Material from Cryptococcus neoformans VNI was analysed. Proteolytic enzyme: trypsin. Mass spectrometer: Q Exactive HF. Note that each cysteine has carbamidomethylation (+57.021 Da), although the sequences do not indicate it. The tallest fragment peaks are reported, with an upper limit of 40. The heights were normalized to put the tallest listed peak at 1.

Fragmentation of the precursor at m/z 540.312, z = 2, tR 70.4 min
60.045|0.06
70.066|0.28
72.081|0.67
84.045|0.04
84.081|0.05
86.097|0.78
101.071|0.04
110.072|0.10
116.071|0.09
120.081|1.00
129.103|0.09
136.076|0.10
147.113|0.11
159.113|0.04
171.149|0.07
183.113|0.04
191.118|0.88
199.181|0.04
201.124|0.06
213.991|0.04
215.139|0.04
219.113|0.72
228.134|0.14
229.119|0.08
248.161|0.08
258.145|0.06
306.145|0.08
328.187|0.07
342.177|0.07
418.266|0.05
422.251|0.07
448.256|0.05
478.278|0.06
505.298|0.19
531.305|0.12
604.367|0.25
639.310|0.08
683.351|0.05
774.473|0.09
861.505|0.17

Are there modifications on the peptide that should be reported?
None to report.

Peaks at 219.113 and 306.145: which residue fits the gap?
A residue mass of 87.032, that of serine (S), matches the observed gap of 87.032.

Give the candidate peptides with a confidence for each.
FASGLVSGLTK
Confidence: 0.90

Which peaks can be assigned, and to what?
60.045 immonium S
72.081 immonium V
84.081 immonium K-NH3
86.097 immonium L/I
120.081 immonium F
129.103 y1-H2O
147.113 y1
191.118 a2
215.139 int. LT
219.113 b2
248.161 y2
258.145 int. SGL
306.145 b3
418.266 y4
422.251 y9-H2O 2+
505.298 y5
531.305 precursor-H2O 2+
604.367 y6
774.473 y8
861.505 y9

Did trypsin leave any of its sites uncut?
None were missed.